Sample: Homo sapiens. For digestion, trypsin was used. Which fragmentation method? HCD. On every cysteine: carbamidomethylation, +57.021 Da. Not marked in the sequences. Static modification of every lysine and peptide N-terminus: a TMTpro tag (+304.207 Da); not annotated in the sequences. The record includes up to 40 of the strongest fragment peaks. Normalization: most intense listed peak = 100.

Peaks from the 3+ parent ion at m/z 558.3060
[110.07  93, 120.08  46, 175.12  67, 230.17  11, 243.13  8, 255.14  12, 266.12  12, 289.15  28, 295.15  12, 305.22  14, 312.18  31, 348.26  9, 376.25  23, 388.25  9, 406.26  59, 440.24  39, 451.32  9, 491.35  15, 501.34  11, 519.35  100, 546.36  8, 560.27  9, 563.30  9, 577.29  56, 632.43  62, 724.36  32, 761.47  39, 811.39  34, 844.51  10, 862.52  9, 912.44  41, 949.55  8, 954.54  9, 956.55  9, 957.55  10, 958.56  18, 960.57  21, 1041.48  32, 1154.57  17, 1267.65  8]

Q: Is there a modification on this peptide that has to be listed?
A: No reportable modification.

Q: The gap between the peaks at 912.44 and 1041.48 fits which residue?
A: Between the peaks lies a gap of 129.04, matching glutamate (E), for which the residue mass is 129.04.

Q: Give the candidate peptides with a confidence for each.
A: TILETSFHQHR
Confidence: confident, 99%

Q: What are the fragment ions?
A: 175.12 y1; 312.18 y2; 440.24 y3; 577.29 y4; 289.15 y4²⁺; 724.36 y5; 811.39 y6; 912.44 y7; 1041.48 y8; 1154.57 y9; 1267.65 y10; 406.26 b1; 519.35 b2; 632.43 b3; 761.47 b4; 862.52 b5; 949.55 b6; 295.15 y2-NH3; 560.27 y4-NH3; 501.34 b2-H2O; 844.51 b5-H2O; 491.35 a2; 243.13 internal LE; 266.12 internal HQ; 110.07 immonium H; 120.08 immonium F; 305.22 whole tag

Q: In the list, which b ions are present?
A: b1, b2, b3, b4, b5 and b6.

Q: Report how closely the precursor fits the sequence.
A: The mass error is -3.3 ppm, as the calculated m/z is 558.3079.

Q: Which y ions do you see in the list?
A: y1, y2, y3, y4, y5, y6, y7, y8, y9 and y10.